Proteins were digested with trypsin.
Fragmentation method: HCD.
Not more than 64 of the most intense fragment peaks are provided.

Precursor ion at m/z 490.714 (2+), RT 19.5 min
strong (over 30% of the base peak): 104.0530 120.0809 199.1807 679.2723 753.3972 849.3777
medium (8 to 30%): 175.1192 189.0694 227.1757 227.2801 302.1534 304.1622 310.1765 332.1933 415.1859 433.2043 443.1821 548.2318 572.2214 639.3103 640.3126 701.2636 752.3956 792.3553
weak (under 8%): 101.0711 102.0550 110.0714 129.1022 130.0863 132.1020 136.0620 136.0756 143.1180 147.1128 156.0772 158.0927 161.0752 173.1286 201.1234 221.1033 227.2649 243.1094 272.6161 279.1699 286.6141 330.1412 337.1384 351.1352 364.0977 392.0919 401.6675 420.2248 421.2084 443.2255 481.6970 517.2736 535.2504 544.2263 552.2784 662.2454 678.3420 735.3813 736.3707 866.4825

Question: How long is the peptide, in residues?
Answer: 8 residues.

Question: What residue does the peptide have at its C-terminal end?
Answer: R = arginine.

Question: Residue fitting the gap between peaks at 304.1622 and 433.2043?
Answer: They sit 129.0421 apart, and that matches glutamate (E) (residue mass 129.0426).

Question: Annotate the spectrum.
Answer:
* 175.12 = y1
* 304.16 = y2
* 433.20 = y3
* 548.23 = y4
* 679.27 = y5
* 792.36 = y6
* 849.38 = y7
* 189.07 = b2
* 302.15 = b3
* 158.09 = y1-NH3
* 662.25 = y5-NH3
* 415.19 = b4-H2O
* 161.08 = a2
* 102.06 = immonium E
* 104.05 = immonium M

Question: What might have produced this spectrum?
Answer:
- MGIMDEER | near certain